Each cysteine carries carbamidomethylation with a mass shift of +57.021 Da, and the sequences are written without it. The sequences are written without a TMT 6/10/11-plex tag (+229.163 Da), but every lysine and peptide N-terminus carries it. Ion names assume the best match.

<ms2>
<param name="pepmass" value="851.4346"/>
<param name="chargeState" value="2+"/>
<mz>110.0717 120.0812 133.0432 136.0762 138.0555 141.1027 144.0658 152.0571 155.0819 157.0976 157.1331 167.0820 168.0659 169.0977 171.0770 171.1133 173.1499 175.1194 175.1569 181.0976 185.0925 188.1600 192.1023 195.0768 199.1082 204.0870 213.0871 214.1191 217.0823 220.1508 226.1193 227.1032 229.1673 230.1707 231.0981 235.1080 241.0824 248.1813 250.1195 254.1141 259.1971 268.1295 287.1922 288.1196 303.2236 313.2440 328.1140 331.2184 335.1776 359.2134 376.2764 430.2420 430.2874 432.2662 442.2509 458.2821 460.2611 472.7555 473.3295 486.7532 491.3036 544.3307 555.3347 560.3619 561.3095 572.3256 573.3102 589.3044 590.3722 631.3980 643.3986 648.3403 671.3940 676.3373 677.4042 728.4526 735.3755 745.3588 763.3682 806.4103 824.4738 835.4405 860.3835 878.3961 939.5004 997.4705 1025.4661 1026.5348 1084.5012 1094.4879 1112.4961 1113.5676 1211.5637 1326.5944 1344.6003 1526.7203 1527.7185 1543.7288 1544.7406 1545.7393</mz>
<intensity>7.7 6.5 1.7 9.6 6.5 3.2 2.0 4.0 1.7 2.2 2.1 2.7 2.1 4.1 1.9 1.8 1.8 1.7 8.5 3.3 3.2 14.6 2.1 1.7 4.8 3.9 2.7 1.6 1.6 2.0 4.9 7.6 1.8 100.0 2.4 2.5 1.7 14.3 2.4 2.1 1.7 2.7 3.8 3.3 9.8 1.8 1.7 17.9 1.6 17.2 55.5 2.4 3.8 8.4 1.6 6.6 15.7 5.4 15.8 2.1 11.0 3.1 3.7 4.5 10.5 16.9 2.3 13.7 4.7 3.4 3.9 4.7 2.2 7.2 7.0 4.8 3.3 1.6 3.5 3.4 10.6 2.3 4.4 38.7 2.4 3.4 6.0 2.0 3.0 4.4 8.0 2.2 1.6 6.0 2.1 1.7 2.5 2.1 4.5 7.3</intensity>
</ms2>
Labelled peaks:
mz,ion
376.28,y1 +K
491.30,y2 +D
590.37,y3 +V
677.40,y4 +S
824.47,y5 +F
939.50,y6 +N[Deamidated]
1026.53,y7 +S
1113.57,y8 +S
331.22,b1 +T
460.26,b2 +E
589.30,b3 +E
676.34,b4 +S
763.37,b5 +S
878.40,b6 +N[Deamidated]
1025.47,b7 +F
1112.50,b8 +S
1211.56,b9 +V
1326.59,b10 +D
442.25,b2-H2O
745.36,b5-H2O
860.38,b6-H2O
1094.49,b8-H2O
303.22,a1
432.27,a2
561.31,a3
648.34,a4
735.38,a5
997.47,a7
1084.50,a8
120.08,F immonium
230.17,intact tag
Candidate sequences:
1. TEESSN[Deamidated]FSVDK (99%)
Modifications: deamidation on N6; Molecular formula: C67[13C]8H118N14[15N]2O28; Theoretical neutral mass: 1700.8511 Da; Mass error: +2.1 ppm; Backbone bonds with an ion: 10 of 10; Protein match: Thyroxine-binding globulin (Serpina7, P61939); Species: Mus musculus; Order taken from the database: none

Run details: In terms of species, the sample is from Mus musculus. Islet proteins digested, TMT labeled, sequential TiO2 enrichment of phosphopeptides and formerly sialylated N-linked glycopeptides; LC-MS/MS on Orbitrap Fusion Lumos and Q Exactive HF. Recorded for this sample: strain: C57BL/6J; material: pancreatic islets.